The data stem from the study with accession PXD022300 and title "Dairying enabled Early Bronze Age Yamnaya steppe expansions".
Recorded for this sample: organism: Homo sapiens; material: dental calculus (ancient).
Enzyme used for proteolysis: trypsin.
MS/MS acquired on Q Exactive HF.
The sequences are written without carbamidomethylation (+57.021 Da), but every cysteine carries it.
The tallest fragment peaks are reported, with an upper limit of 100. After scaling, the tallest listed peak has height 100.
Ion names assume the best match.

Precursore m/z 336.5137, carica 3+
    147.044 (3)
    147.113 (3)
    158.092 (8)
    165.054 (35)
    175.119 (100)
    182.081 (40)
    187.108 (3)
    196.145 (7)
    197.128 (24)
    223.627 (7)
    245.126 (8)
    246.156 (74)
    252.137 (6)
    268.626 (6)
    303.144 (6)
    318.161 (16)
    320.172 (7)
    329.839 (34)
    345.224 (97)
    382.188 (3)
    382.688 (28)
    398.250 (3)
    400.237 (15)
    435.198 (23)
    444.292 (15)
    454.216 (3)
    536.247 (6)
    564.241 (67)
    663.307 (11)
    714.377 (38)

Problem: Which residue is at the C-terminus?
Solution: R, arginine.

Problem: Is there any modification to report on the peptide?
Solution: No.

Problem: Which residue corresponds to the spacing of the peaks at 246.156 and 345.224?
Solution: Gap of 99.068 observed, consistent with residue mass 99.068 for valine (V).

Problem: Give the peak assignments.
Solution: 175.12 [y(1) +R], 246.16 [y(2) +A], 345.22 [y(3) +V], 444.29 [y(4) +V], 320.17 [b(2) +YR], 435.20 [b(3) +D], 564.24 [b(4) +E], 663.31 [b(5) +V], 158.09 [y(1)-NH3], 303.14 [b(2)-NH3], 536.25 [a(4)]

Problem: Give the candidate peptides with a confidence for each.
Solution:
#1 YRDEVVAR, probability 0.99

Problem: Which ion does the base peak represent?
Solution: m/z 175.119 is labelled y(1), which refers to the last residue (R), charge 1+.

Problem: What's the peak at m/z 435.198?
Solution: m/z: 435.198 | Ion: b(3) | Description: the first 3 residues (YRD), charge 1+

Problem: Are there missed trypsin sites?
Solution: Total missed: 1 (after R2).